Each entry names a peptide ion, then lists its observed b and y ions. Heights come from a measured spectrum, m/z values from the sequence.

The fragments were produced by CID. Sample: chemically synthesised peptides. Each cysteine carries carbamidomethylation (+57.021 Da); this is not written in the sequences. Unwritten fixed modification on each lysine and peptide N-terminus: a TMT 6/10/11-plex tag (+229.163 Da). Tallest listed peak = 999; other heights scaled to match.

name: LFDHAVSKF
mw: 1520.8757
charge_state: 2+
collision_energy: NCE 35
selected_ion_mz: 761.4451
msms:
  - peak_mz: 343.254
    I: 100
    assignment: "b(1)"
  - peak_mz: 459.274
    I: 20
    assignment: "y(6)++"
  - peak_mz: 490.323
    I: 80
    assignment: "b(2)"
  - peak_mz: 523.344
    I: 70
    assignment: "y(2)"
  - peak_mz: 590.322
    I: 20
    assignment: "y(8)++"
  - peak_mz: 605.350
    I: 999
    assignment: "b(3)"
  - peak_mz: 610.376
    I: 240
    assignment: "y(3)"
  - peak_mz: 678.906
    I: 300
    assignment: "b(8)++"
  - peak_mz: 709.445
    I: 180
    assignment: "y(4)"
  - peak_mz: 742.409
    I: 120
    assignment: "b(4)"
  - peak_mz: 780.482
    I: 160
    assignment: "y(5)"
  - peak_mz: 813.446
    I: 140
    assignment: "b(5)"
  - peak_mz: 912.514
    I: 130
    assignment: "b(6)"
  - peak_mz: 917.541
    I: 889
    assignment: "y(6)"
  - peak_mz: 999.546
    I: 30
    assignment: "b(7)"
  - peak_mz: 1032.568
    I: 100
    assignment: "y(7)"
  - peak_mz: 1179.636
    I: 130
    assignment: "y(8)"

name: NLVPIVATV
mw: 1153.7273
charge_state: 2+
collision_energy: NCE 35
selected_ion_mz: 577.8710
msms:
  - peak_mz: 219.134
    I: 121
    assignment: "y(2)"
  - peak_mz: 290.171
    I: 91
    assignment: "y(3)"
  - peak_mz: 389.239
    I: 61
    assignment: "y(4)"
  - peak_mz: 457.297
    I: 30
    assignment: "b(2)"
  - peak_mz: 556.366
    I: 999
    assignment: "b(3)"
  - peak_mz: 599.376
    I: 333
    assignment: "y(6)"
  - peak_mz: 766.502
    I: 151
    assignment: "b(5)"
  - peak_mz: 865.571
    I: 272
    assignment: "b(6)"
  - peak_mz: 936.608
    I: 363
    assignment: "b(7)"

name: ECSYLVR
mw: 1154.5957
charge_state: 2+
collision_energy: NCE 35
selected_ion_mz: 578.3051
msms:
  - peak_mz: 175.119
    I: 190
    assignment: "y(1)"
  - peak_mz: 274.187
    I: 30
    assignment: "y(2)"
  - peak_mz: 359.213
    I: 150
    assignment: "b(1)"
  - peak_mz: 387.271
    I: 40
    assignment: "y(3)"
  - peak_mz: 519.243
    I: 110
    assignment: "b(2)"
  - peak_mz: 550.335
    I: 120
    assignment: "y(4)"
  - peak_mz: 606.275
    I: 170
    assignment: "b(3)"
  - peak_mz: 637.367
    I: 80
    assignment: "y(5)"
  - peak_mz: 769.339
    I: 599
    assignment: "b(4)"
  - peak_mz: 797.397
    I: 310
    assignment: "y(6)"
  - peak_mz: 882.423
    I: 999
    assignment: "b(5)"
  - peak_mz: 981.491
    I: 589
    assignment: "b(6)"